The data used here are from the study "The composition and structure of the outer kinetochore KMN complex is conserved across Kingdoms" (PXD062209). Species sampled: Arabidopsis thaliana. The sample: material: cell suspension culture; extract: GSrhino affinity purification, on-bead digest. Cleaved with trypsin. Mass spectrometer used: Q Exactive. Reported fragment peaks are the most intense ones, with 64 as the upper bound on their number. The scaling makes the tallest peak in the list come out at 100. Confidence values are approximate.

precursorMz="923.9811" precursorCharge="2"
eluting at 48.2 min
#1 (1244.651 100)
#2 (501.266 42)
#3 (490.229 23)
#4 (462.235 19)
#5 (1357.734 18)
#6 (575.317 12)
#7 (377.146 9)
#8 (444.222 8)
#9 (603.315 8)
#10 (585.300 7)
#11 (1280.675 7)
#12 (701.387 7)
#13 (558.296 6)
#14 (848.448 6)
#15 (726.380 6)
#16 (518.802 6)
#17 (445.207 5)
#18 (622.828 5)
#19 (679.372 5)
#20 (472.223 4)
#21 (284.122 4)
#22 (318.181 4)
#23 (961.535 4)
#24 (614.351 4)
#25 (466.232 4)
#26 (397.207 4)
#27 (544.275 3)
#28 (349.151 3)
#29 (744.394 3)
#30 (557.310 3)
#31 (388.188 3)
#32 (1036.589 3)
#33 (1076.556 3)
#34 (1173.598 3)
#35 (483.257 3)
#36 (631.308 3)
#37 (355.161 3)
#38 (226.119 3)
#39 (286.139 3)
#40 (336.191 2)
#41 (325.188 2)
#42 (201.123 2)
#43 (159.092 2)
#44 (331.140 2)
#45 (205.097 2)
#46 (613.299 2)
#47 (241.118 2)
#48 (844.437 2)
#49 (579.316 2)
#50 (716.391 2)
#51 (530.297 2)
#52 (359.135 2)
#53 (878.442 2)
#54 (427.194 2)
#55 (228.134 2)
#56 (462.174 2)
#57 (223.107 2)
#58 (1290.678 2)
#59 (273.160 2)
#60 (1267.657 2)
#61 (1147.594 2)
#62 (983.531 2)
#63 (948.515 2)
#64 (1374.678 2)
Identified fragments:
mz,ion
501.27,y4
614.35,y5
701.39,y6
848.45,y7
961.54,y8
1076.56,y9
1147.59,y10
1244.65,y11
622.83,y11²⁺
1357.73,y12
679.37,y12²⁺
377.15,b4
490.23,b5
603.32,b6
483.26,y4-H2O
359.14,b4-H2O
472.22,b5-H2O
585.30,b6-H2O
349.15,a4
462.24,a5
575.32,a6
201.12,internal SL
205.10,internal GF
226.12,internal PQ
284.12,internal PAD
318.18,internal FGL
355.16,internal PQE
397.21,internal LPAD
544.28,internal PADIF
631.31,internal PADIFS
Likeliest peptide: N(deam)GFGLLPADIFSLPQEK
Posterior probability: 98%
Modified residues: deamidation on N1
Formula: C86H131N19O26
Theoretical neutral mass: 1845.9513 Da
Mass error: -2.0 ppm
Share of listed intensity explained: 76%
Bonds covered: 10 of 16
Neutral mass: 1845.948 Da